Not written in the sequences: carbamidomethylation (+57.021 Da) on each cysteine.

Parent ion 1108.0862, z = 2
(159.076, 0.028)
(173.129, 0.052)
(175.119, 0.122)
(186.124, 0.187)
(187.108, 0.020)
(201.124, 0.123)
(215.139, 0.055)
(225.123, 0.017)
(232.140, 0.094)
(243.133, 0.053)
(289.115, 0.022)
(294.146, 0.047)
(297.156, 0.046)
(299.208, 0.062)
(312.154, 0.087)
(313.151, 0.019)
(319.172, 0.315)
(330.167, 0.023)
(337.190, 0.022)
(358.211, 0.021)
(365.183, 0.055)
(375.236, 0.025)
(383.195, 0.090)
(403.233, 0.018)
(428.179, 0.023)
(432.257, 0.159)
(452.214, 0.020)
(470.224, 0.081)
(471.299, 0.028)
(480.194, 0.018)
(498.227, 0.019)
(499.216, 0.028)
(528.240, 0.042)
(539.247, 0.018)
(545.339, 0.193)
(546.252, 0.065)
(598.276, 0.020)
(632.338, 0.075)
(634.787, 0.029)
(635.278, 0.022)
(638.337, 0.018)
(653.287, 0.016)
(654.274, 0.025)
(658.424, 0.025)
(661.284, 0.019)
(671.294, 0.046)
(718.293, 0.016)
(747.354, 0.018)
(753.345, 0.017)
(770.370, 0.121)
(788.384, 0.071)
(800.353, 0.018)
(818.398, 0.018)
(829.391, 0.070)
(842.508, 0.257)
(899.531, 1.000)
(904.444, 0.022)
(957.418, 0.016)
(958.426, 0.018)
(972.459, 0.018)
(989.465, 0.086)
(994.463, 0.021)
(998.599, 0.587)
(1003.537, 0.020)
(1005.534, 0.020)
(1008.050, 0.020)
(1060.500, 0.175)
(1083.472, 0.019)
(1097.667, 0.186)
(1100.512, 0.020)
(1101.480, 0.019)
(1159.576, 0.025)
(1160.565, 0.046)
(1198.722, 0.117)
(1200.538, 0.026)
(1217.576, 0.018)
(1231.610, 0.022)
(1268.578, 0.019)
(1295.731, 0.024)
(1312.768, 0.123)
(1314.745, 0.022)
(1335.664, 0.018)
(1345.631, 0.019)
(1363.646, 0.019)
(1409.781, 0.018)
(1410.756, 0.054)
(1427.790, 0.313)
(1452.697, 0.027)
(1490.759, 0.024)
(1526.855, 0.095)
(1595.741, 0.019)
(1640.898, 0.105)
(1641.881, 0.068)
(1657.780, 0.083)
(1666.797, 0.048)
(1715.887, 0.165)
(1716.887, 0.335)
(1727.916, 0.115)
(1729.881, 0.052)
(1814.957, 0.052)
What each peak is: 175.119 y1, 232.140 y2, 319.172 y3, 432.257 y4, 545.339 y5, 658.424 y6, 842.508 y8, 899.531 y9, 998.599 y10, 1097.667 y11, 1198.722 y12, 1312.768 y13, 1427.790 y14, 1526.855 y15, 1640.898 y16, 1727.916 y17, 1814.957 y18, 243.133 b2, 330.167 b3, 788.384 b8, 1217.576 b12, 1295.731 y13-NH3, 1409.781 y14-H2O, 1410.756 y14-NH3, 225.123 b2-H2O, 312.154 b3-H2O, 383.195 b4-H2O, 470.224 b5-H2O, 671.294 b7-H2O, 770.370 b8-H2O, 1101.480 b11-NH3, 1200.538 b12-NH3, 1452.697 b15-H2O, 215.139 a2, 159.076 int. SA, 173.129 int. LS-CO, 201.124 int. LS, 289.115 int. SSN
Proposed peptide: ELSASSNVDNTVVGPSILISGR - very strong
Modified residues: none
Precursor mass error: +3.9 ppm
Intensity explained: 65%
Bond coverage: 19 of 21
Protein match: Bactofilin BacP (bacP, Q1D3H2)
Location: 6-27
Protein's organism: Myxococcus xanthus
Observed mass: 2214.158 Da
Stretches of unproven order: E1-L2, P15-S16

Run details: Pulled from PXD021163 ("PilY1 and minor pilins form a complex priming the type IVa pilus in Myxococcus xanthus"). Derived from Myxococcus xanthus DK 1622. The sample: strain: DK1622 derivative. Digest: trypsin. MS instrument: Q Exactive.